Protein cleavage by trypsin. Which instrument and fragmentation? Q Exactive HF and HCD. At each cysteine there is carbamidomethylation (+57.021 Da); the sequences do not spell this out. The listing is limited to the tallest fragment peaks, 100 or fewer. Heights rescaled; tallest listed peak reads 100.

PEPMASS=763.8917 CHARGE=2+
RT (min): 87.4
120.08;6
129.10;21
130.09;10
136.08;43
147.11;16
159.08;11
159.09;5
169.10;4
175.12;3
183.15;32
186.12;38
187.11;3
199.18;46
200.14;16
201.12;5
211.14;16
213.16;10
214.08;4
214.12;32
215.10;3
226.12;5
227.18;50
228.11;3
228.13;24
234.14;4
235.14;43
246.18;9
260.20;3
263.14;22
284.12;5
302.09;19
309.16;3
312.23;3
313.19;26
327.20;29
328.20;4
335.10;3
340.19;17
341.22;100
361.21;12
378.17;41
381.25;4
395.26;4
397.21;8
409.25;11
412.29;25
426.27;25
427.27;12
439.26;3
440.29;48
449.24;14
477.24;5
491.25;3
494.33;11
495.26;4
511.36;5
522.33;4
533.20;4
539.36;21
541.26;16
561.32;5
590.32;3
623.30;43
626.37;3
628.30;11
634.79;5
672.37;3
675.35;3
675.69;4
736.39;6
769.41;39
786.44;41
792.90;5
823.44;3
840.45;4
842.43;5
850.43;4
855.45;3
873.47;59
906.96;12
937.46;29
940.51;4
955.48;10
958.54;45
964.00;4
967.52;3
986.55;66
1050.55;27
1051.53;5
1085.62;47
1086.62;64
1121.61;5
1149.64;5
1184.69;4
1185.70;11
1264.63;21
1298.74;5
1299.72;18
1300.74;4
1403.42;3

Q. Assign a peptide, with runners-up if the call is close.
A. YVDVLSNLPEYSK [0.99]

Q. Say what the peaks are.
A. 147.11 y1 +K, 234.14 y2 +S, 397.21 y3 +Y, 623.30 y5 +PE, 736.39 y6 +L, 850.43 y7 +N, 937.46 y8 +S, 1050.55 y9 +L, 1264.63 y11 +DV, 263.14 b2 +YV, 378.17 b3 +D, 477.24 b4 +V, 590.32 b5 +L, 129.10 y1-18, 130.09 y1-17, 235.14 a2, 449.24 a4, 340.19 internal-LPE, 136.08 immonium Y
Likely co-fragmented peptide: ILNVVISPQTVDVK [z=2] - 227.18 b2, 246.18 y2, 341.22 b3, 361.21 y3, 440.29 b4, 539.36 b5, 561.32 y5, 786.44 y7, 873.47 y8, 986.55 y9, 1085.62 y10, 1184.69 y11, 1298.74 y12